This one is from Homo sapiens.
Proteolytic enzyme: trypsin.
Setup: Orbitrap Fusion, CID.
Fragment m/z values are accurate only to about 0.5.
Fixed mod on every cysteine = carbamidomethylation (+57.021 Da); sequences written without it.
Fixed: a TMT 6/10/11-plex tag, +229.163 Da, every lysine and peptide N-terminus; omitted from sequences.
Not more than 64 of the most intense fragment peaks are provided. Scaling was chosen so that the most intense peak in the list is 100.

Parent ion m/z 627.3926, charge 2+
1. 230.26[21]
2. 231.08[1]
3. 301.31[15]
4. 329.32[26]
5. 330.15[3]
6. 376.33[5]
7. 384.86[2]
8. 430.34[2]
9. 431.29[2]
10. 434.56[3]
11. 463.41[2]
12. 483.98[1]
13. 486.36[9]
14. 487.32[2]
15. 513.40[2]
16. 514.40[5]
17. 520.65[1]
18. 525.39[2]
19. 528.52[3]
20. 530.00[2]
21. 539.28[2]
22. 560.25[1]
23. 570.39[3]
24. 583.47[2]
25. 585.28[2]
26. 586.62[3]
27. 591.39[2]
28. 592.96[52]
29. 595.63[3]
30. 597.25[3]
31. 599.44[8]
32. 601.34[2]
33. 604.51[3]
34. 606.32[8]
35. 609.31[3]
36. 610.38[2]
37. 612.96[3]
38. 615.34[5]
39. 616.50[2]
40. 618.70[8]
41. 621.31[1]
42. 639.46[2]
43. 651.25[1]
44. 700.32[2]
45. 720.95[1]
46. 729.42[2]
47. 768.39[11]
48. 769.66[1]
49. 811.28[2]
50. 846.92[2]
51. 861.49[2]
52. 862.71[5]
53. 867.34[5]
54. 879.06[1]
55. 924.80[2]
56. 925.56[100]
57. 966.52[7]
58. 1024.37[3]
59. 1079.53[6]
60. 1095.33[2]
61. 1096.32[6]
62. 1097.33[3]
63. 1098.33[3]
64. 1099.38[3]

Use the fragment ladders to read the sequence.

Neutral precursor mass: 1252.771 Da, from m/z 627.3926 at charge 2+.

y ladder, starting at 19.018 for water plus a proton, read from the C-terminus:
y? 486.36: +467.34 = a gap (residues unknown)
y? 615.34: +128.98 = E
y? 729.42: +114.08 = N
y? 925.56: +196.14 = a gap consistent with P + V
What is left from the last y ion to MH+: 328.22 = V with the terminal +229.16

Beginning at a proton (1.007), read the b ions from the N-terminus:
b1 329.32: +328.31 = V with the terminal +229.16
b3 525.39: +196.07 = a gap consistent with P + V
b5 768.39: +243.00 = a gap consistent with D + Q, or E + N, or G + W, or R + S
b6 867.34: +98.95 = V
b7 966.52: +99.18 = V
b8 1079.53: +113.01 = L/I
Subtract the last b ion from the whole peptide (MH+, less water): 156.24 = R

Combined: V[196.07]NEVVLR. These steps give only the mass of each gap. L stands for leucine or isoleucine, which have the same mass.

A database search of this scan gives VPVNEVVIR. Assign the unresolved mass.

PV weighs 196.121, for the gap of 196.07.
The peptide's calculated mass is 1252.771 Da.

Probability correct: 99%
Matched peaks: y4 486.36 | y5 615.34 | y6 729.42 | y8 925.56 | b1 329.32 | b3 525.39 | b5 768.39 | b6 867.34 | b7 966.52 | b8 1079.53 | y5-H2O 597.25 | a1 301.31 | y4 iso1 487.32 | y5 iso1 616.50